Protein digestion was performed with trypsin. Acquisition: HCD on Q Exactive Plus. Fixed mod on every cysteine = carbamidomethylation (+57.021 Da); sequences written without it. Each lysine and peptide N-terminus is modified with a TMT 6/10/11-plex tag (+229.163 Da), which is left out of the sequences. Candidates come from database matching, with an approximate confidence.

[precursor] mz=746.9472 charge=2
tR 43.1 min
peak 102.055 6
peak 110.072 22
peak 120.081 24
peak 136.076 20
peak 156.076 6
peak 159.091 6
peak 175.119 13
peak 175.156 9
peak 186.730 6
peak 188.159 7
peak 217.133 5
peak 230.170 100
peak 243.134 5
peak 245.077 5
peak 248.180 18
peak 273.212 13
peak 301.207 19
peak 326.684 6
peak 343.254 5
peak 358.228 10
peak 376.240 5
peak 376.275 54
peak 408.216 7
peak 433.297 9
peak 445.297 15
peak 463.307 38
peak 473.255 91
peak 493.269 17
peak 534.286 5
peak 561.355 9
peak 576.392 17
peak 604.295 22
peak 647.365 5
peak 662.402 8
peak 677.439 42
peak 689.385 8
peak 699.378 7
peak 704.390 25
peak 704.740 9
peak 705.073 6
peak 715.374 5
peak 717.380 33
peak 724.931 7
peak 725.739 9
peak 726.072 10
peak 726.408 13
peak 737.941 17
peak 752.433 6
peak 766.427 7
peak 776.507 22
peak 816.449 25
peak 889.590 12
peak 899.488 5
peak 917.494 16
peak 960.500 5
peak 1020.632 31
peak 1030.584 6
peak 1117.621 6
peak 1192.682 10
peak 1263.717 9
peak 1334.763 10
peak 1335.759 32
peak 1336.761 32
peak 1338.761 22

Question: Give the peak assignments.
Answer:
376.275 y1 +K
463.307 y2 +S
576.392 y3 +L
677.439 y4 +T
776.507 y5 +V
889.590 y6 +L
445.297 y6(2+)
1020.632 y7 +M
1192.682 y9 +GD
301.207 b1 +A
358.228 b2 +G
473.255 b3 +D
604.295 b4 +M
717.380 b5 +L
816.449 b6 +V
917.494 b7 +T
1030.584 b8 +L
1117.621 b9 +S
899.488 b7-H2O
273.212 a1
689.385 a5
737.941 p-H2O(2+)
230.170 intact tag

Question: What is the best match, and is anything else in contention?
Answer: AGDMLVTLSK
Confidence in the match: very strong

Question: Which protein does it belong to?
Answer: Efflux RND transporter periplasmic adaptor subunit (DQK91_01460, A0A6P1ZQ27), residues 99 to 108.